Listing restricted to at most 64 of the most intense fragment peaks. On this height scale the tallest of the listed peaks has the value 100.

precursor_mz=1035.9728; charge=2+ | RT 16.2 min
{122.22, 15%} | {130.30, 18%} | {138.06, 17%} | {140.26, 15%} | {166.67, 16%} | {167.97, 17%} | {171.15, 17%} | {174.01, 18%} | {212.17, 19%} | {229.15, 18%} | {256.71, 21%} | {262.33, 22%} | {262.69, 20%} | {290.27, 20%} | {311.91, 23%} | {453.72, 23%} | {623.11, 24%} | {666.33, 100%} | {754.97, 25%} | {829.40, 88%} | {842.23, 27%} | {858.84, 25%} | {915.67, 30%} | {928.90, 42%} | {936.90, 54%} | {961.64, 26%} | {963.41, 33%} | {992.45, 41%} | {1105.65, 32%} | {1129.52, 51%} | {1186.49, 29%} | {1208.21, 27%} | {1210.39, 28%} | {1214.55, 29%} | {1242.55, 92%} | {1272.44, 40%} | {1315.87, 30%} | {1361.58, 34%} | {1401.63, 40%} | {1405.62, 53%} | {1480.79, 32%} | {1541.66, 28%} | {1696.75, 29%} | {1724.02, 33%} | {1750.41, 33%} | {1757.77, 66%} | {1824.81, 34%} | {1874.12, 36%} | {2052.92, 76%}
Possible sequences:
1. VVDNNQGGGTHYYPNNHGK | 90%
Elemental formula: C88H127N29O30
Monoisotopic mass: 2069.9304 Da
Error: +0.3 ppm
Backbone bonds with an ion: 7 of 18
Labelled peaks:
171.15: a2
666.33: y6
829.40: y7
936.90: y17++
992.45: y8
1129.52: y9
1214.55: a12
1242.55: b12
1401.63: y13
1405.62: b13
1757.77: y16

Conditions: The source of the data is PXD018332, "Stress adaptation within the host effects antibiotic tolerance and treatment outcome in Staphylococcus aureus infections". The sample comes from Staphylococcus aureus. Recorded for this sample: extract: insoluble protein fraction, trypsin digest. Peptides were produced with trypsin as the protease. MS instrument: Q Exactive.